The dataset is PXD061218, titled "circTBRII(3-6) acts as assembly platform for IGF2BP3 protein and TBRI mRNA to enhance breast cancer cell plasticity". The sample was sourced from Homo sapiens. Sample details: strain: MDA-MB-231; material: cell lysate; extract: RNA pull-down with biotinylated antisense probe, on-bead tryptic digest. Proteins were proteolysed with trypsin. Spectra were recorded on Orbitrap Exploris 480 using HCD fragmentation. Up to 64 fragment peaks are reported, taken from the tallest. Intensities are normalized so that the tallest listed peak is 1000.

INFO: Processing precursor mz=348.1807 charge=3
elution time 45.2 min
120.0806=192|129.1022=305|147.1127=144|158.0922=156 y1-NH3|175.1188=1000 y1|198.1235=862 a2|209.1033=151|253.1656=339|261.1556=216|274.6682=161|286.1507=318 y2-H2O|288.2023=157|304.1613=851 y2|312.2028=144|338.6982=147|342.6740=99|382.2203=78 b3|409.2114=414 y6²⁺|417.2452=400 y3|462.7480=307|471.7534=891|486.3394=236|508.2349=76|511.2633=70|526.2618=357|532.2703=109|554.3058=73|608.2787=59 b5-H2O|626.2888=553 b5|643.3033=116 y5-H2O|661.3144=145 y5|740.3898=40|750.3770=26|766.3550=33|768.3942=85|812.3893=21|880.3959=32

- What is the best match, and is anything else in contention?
  QPRDELER
P(correct): 0.98
Runners-up: -

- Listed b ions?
  b3 and b5.

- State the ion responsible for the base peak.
  m/z 175.1188, ion y1, the last residue (R), charge 1+.